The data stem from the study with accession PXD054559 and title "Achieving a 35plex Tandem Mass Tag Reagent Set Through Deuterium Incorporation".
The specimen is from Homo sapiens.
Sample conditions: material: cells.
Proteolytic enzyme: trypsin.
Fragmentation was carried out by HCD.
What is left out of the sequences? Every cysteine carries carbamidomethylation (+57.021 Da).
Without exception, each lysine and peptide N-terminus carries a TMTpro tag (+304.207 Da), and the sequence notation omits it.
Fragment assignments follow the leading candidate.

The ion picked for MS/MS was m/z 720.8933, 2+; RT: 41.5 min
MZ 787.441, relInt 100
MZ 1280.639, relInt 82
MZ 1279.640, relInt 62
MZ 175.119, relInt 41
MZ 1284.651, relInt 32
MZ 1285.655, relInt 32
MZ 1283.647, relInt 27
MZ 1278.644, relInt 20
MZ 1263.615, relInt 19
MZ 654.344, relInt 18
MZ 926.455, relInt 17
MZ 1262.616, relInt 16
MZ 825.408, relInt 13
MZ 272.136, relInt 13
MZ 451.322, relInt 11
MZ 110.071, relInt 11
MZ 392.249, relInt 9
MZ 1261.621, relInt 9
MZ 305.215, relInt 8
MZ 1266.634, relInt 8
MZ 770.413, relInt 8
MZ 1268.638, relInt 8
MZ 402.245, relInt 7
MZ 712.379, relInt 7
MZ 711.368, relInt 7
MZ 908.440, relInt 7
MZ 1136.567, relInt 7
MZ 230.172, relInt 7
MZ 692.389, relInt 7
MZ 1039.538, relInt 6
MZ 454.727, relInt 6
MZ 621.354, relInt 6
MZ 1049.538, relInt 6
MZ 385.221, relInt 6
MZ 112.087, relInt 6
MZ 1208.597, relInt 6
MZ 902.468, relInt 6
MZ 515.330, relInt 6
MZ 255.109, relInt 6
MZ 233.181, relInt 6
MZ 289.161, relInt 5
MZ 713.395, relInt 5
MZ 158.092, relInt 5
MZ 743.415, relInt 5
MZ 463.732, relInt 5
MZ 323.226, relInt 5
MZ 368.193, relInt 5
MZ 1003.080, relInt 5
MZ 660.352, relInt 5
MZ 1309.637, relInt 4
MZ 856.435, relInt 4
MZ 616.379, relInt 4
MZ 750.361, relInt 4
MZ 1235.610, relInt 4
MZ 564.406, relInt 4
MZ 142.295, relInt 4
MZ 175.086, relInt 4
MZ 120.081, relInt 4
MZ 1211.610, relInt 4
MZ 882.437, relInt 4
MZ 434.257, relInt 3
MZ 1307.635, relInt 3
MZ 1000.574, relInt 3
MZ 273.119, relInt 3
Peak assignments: y1 +R at 175.119; y2 +N at 289.161; y3 +L at 402.245; y4 +L at 515.330; y5 +T at 616.379; y7 +GN at 787.441; y8 +D at 902.468; y9 +F at 1049.538; b1 +S at 392.249; b3 +FD at 654.344; b4 +G at 711.368; b5 +N at 825.408; b6 +T at 926.455; b7 +L at 1039.538; y1-NH3 at 158.092; y2-NH3 at 272.136; y3-NH3 at 385.221; y6-NH3 at 713.395; y7-NH3 at 770.413; b6-H2O at 908.440; parent-NH3^2+ at 712.379; int(GNT-H2O) at 255.109; int(GNT) at 273.119; imm(R-NH3) at 112.087; imm(F) at 120.081; tag ion at 305.215
Top hit: SFDGNTLLNR (prob. 0.99)
Elemental formula: C56[13C]7H102N16[15N]2O20
Precursor mass error: +1.9 ppm
Matched intensity: 42%
Bond coverage: 9 of 9
Protein: Tyrosine-protein phosphatase non-receptor type 12 (PTPN12, Q05209)
Residues: 449-458
Neutral mass: 1439.772 Da
Order taken from the database: none